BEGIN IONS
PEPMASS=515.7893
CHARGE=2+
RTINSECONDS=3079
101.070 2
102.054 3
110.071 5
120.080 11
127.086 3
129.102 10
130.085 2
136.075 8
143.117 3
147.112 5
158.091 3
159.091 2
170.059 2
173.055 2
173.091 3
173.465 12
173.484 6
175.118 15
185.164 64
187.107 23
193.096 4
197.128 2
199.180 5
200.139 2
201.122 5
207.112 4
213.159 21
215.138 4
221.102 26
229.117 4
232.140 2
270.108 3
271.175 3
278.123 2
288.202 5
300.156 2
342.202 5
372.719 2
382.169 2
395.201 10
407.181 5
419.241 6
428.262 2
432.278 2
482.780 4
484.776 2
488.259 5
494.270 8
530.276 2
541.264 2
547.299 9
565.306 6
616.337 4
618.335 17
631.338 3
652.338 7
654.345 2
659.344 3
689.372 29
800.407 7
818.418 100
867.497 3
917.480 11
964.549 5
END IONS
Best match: LVEAAQMLR
How sure: 0.99
Modified residues: none; Elemental formula: C44H79N13O13S; Explained intensity: 58%; Bond coverage: 8 of 8; Precursor neutral mass: 1029.564 Da
Annotated peaks:
175.118 → y(1)+ +R
288.202 → y(2)+ +L
419.241 → y(3)+ +M
547.299 → y(4)+ +Q
618.335 → y(5)+ +A
689.372 → y(6)+ +A
818.418 → y(7)+ +E
917.480 → y(8)+ +V
213.159 → b(2)+ +LV
342.202 → b(3)+ +E
158.091 → y(1)-NH3+
271.175 → y(2)-NH3+
530.276 → y(4)-NH3+
800.407 → y(7)-H2O+
185.164 → a(2)+
201.122 → VE-CO internal
229.117 → VE internal
300.156 → VEA internal
101.070 → Imm-Q
102.054 → Imm-E

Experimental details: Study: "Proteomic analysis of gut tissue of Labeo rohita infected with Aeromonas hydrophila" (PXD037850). Sample species: Labeo rohita. Sample conditions: material: intestine tissue; treatment: vehicle (PBS injection); time: 48 hours post infection. Proteins were subjected to digestion with trypsin. Peptides were fragmented with HCD and the spectra were recorded on Orbitrap Fusion.